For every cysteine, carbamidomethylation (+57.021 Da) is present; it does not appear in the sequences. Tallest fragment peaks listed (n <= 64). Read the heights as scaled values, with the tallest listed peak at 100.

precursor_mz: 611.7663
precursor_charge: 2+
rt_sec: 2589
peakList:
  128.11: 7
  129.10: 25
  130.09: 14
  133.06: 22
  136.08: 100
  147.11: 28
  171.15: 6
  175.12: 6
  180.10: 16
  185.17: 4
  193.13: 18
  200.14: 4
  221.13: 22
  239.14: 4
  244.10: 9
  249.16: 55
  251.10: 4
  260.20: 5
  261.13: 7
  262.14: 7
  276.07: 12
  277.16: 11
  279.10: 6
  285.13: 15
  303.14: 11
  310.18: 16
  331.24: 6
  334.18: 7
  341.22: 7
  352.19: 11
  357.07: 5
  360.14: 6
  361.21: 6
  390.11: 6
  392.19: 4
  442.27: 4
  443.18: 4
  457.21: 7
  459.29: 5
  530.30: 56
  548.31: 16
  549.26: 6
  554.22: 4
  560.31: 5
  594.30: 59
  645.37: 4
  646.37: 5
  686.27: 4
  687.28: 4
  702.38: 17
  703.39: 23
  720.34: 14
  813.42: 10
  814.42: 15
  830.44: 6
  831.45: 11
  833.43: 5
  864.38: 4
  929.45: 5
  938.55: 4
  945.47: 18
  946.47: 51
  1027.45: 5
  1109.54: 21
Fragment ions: 147.11 -> y1 +K; 262.14 -> y2 +D; 361.21 -> y3 +V; 560.31 -> y5 +AQ; 720.34 -> y6 +C; 833.43 -> y7 +I; 276.07 -> b2 +DC; 390.11 -> b3 +N; 129.10 -> y1-H2O; 130.09 -> y1-NH3; 929.45 -> y8-H2O
Leading candidate: DCNICAQVDK (high, 90%)
Modifications: only the fixed ones | Monoisotopic mass: 1221.5118 Da | Explained intensity: 14% | Bonds covered: 7 of 9 | Residues the ladder does not order: D1-C2, A6-Q7
Another precursor seems to contribute: IYDQGGEQALK [z=2] - 260.20 -> y2; 277.16 -> b2; 331.24 -> y3; 392.19 -> b3; 645.37 -> y6; 702.38 -> y7; 830.44 -> y8; 945.47 -> y9

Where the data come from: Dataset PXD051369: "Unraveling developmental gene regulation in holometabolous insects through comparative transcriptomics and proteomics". Sample origin: Bombyx mori. Recorded for this sample: material: whole animal; time: egg, freshly laid (white); stage: egg. The proteins underwent trypsin digestion. Fragment spectra were generated by HCD and measured on Orbitrap Exploris 480.